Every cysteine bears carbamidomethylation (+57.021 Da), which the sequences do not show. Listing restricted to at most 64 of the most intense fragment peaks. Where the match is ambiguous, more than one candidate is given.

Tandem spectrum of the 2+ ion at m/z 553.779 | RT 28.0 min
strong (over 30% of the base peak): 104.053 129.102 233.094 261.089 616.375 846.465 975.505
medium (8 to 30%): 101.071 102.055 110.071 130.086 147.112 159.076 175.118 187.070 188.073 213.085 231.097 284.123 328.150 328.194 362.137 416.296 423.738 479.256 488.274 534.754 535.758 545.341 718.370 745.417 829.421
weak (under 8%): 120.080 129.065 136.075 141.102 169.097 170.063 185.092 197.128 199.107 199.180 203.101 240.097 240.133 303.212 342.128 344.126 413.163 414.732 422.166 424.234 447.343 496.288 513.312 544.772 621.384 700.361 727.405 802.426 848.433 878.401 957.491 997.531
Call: METEAELRK (very high, 99%)
Chemical formula: C45H79N13O17S; Taxon: Homo sapiens; Observed mass: 1105.543 Da
Annotated peaks:
imm(E): 102.06
imm(M): 104.05
y1-H2O+: 129.10
y1-NH3+: 130.09
y1+: 147.11
int(ET-CO): 203.10
int(ET-H2O): 213.09
int(ET): 231.10
a2+: 233.09
b2+: 261.09
y2+: 303.21
b3-H2O+: 344.13
b3+: 362.14
y7-H2O++: 414.73
y3+: 416.30
y7++: 423.74
y8-H2O++: 479.26
p-H2O++: 544.77
y4+: 545.34
y5+: 616.38
y6-H2O+: 727.41
y6+: 745.42
y7+: 846.47
y8-H2O+: 957.49
y8+: 975.51

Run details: The sample was prepared from Homo sapiens. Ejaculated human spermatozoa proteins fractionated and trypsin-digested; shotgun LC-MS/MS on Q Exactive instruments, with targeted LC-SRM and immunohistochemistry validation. Sample conditions: material: ejaculated spermatozoa. Digestion was done with trypsin. These are HCD spectra.